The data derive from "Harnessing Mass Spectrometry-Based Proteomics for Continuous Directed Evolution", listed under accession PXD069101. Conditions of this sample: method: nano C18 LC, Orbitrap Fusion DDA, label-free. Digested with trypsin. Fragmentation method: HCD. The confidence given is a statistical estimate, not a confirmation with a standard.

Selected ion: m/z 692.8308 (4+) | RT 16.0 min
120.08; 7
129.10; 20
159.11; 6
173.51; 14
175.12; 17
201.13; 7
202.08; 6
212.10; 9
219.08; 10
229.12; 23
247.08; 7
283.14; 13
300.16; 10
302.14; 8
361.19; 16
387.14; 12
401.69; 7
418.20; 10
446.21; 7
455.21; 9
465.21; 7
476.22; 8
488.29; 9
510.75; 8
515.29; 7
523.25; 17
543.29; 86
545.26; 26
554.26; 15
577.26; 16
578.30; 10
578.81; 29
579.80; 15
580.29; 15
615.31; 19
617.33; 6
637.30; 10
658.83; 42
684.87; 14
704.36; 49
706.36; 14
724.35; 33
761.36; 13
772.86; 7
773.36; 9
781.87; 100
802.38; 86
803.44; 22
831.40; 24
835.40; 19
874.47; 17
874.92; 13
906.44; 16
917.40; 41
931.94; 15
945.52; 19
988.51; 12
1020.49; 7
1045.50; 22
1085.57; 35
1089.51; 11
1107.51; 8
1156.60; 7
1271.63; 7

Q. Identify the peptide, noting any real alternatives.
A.
1. TPHEIQEANSVDMSALKDPQTDADR (high)

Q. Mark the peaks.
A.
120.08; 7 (?)
129.10; 20 (?)
159.11; 6 (?)
173.51; 14 (?)
175.12; 17 (y(1))
201.13; 7 (?)
202.08; 6 (NS internal)
212.10; 9 (?)
219.08; 10 (MS internal)
229.12; 23 (?)
247.08; 7 (DM internal)
283.14; 13 (?)
300.16; 10 (?)
302.14; 8 (SVD internal)
361.19; 16 (y(3))
387.14; 12 (?)
401.69; 7 (y(7)^2+)
418.20; 10 (b(7)^2+)
446.21; 7 (?)
455.21; 9 (?)
465.21; 7 (b(4))
476.22; 8 (y(4))
488.29; 9 (?)
510.75; 8 (b(9)^2+)
515.29; 7 (?)
523.25; 17 (y(9)^2+)
543.29; 86 (?)
545.26; 26 (b(10)-H2O^2+)
554.26; 15 (b(10)^2+)
577.26; 16 (y(5))
578.30; 10 (b(5))
578.81; 29 (?)
579.80; 15 (y(10)^2+)
580.29; 15 (?)
615.31; 19 (y(11)^2+)
617.33; 6 (?)
637.30; 10 (?)
658.83; 42 (y(12)^2+)
684.87; 14 (?)
704.36; 49 (?)
706.36; 14 (b(6))
724.35; 33 (y(13)^2+)
761.36; 13 (?)
772.86; 7 (y(14)-H2O^2+)
773.36; 9 (y(14)-NH3^2+)
781.87; 100 (y(14)^2+)
802.38; 86 (y(7))
803.44; 22 (?)
831.40; 24 (y(15)^2+)
835.40; 19 (b(7))
874.47; 17 (?)
874.92; 13 (y(16)^2+)
906.44; 16 (b(8))
917.40; 41 (y(8))
931.94; 15 (y(17)^2+)
945.52; 19 (?)
988.51; 12 (?)
1020.49; 7 (b(9))
1045.50; 22 (y(9))
1085.57; 35 (?)
1089.51; 11 (b(10)-H2O)
1107.51; 8 (b(10))
1156.60; 7 (?)
1271.63; 7 (?)

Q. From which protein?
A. Cytochrome b-c1 complex subunit Rieske, mitochondrial (RIP1, P08067), residues 122 to 146.

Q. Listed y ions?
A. y1, y3, y4, y5, y7, y8, y9, y10, y11, y12, y13, y14, y15, y16 and y17.

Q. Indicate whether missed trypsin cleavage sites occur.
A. 1; cleavage was missed after K17.

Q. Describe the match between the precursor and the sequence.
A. The error is +8.0 ppm, given a calculated m/z of 692.8253.